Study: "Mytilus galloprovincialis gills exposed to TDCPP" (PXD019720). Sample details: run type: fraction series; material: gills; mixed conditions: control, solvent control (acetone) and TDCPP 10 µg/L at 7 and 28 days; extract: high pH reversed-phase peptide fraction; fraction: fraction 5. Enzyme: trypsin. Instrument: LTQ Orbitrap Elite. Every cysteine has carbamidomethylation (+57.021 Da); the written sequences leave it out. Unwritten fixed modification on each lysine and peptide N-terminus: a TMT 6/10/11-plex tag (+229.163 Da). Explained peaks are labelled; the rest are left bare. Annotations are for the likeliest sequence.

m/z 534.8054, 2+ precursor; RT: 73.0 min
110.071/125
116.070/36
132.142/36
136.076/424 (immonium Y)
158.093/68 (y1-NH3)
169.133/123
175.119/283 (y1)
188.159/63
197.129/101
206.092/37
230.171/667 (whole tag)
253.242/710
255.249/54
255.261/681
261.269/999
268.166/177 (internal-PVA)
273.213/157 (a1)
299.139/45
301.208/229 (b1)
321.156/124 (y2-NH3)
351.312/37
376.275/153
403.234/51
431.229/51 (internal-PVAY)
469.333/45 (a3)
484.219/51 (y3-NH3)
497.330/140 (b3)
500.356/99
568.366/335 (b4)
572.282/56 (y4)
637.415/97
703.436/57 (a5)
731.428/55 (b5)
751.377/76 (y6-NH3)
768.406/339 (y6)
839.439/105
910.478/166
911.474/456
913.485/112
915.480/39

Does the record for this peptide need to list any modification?
No, none.

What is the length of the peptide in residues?
Number of residues: 7.

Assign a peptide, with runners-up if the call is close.
1. APVAYYR (98%)

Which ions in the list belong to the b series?
b1, b3, b4 and b5.

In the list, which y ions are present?
y1, y4 and y6.

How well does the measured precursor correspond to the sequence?
The computed m/z is 534.8056; the error is therefore -0.4 ppm.

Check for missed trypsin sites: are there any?
There are none.